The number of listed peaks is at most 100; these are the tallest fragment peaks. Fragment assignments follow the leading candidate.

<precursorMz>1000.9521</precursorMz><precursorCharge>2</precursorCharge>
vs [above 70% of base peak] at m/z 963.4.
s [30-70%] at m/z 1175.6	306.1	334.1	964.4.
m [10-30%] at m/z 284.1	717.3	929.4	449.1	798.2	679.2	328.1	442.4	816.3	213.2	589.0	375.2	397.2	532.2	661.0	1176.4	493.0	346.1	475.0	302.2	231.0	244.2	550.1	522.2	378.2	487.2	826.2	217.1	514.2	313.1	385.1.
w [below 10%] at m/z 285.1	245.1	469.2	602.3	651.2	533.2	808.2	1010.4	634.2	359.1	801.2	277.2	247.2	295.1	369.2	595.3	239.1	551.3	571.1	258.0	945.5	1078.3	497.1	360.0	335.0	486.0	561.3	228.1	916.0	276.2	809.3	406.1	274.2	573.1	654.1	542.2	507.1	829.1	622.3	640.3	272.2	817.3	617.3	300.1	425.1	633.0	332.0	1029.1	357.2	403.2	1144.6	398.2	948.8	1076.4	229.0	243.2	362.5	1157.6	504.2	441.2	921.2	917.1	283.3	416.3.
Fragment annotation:
247.2 y2
306.1 a2
334.1 b2
357.2 y3-H2O
375.2 y3
449.1 b3
504.2 y4-H2O
522.2 y4 or a4
532.2 b4-H2O
550.1 b4
651.2 y5 or a5
679.2 b5
798.2 a6
826.2 b6
963.4 y9
964.4 y9 isotope
1010.4 a8
1175.6 y11
1176.4 y11 isotope
Best hit: FWDTEFPDPGGTEFKVE [0.99]
Modifications: none | Elemental formula: C94H125N19O30 | Precursor error: +2.8 ppm | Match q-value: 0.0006 | Organism: Bacillus subtilis

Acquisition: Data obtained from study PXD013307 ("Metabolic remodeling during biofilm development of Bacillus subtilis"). Sample organism: Bacillus subtilis subsp. subtilis NCIB 3610 = ATCC 6051 = DSM 10. Proteolytic enzyme: trypsin. MS2 fragmentation method: HCD. Fragments were measured at unit resolution, so match them within 0.5 m/z.